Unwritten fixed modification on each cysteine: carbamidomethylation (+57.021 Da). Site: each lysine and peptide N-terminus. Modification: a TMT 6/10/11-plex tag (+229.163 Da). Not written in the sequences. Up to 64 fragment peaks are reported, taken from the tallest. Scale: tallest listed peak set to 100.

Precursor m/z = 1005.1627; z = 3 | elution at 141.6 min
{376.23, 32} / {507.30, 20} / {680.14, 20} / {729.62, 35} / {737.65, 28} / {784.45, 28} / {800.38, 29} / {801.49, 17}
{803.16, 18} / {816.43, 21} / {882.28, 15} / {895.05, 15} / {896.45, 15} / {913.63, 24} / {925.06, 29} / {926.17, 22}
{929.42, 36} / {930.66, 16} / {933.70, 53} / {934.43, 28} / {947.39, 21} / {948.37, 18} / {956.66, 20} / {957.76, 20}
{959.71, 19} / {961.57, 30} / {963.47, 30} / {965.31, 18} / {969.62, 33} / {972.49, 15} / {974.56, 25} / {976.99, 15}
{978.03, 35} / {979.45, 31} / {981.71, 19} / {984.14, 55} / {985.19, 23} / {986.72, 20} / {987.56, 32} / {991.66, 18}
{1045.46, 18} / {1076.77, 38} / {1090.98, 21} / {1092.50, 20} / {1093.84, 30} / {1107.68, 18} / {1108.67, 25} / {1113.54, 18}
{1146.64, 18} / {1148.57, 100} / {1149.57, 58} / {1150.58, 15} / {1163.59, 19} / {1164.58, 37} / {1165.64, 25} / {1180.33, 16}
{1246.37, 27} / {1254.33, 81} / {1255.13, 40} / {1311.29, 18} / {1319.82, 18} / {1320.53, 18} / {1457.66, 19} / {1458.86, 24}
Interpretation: GAQAMQFGQPLVFDMAYENYM(ox)K
Conf.: more likely than not
Other possibilities: GAQAMQFGQPLVFDM(ox)AYENYMK - less likely
Too few site-determining ions to place the modification firmly.
Protein's organism: Homo sapiens
Assignments under the best match: b9 (1148.57), b9 13C (1149.57), y13²⁺ (933.70), b19²⁺ (1164.58), y5 (929.42), b12²⁺ (729.62), y1 (376.23), b16²⁺ (961.57), b7 (963.47), y4 (800.38), b20²⁺ (1246.37), b6 (816.43), b11²⁺ (680.14), y6 (1092.50), b12 (1457.66), y7 or y17²⁺ (1163.59), b21²⁺ or y20-H2O²⁺ (1319.82), b18²⁺ (1107.68), b13²⁺ (803.16), y4 13C (801.49)

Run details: The sample material stems from Homo sapiens. Recorded for this sample: fraction: 18. Cleavage enzyme: trypsin. Fragmentation by CID; spectra measured on Orbitrap Fusion Lumos. The fragment scans are low resolution (about ±0.5 m/z).